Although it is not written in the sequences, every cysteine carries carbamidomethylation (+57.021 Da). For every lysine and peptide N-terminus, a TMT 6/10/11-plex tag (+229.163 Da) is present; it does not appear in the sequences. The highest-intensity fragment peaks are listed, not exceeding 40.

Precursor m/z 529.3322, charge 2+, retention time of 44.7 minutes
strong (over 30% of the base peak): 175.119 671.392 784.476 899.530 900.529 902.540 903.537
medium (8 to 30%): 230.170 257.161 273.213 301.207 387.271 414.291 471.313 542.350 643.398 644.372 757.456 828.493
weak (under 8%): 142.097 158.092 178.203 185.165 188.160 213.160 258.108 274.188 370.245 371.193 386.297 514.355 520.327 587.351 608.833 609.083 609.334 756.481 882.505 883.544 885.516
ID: ALGAEIVR
Confidence: very strong, 99%
Modified residues: only the fixed ones; Chemical formula: C44[13C]4H85N12[15N]O13; Precursor mass error: +0.4 ppm; Cleavages seen: 7 of 7; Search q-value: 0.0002; From protein: Cystathionine beta-synthase (Cbs, Q91WT9); Protein positions: 180-187; Stretches of unproven order: none
What each peak is:
  158.092 y1-NH3+
  175.119 y1+
  185.165 int IV-CO
  213.160 int IV
  230.170 cleaved tag
  257.161 y2-NH3+
  258.108 int GAE
  273.213 a1+
  274.188 y2+
  301.207 b1+
  370.245 y3-NH3+
  371.193 int LGAE
  386.297 a2+
  387.271 y3+
  414.291 b2+
  471.313 b3+
  514.355 a4+
  520.327 precursor-H2O++
  542.350 b4+
  587.351 y5+
  643.398 a5+
  644.372 y6+
  671.392 b5+
  756.481 a6+
  757.456 y7+
  784.476 b6+
  883.544 b7+

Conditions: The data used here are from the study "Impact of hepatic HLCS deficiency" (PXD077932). Source species: Mus musculus. Protease: trypsin. Peptides were fragmented with HCD and the spectra were recorded on Orbitrap Fusion Lumos.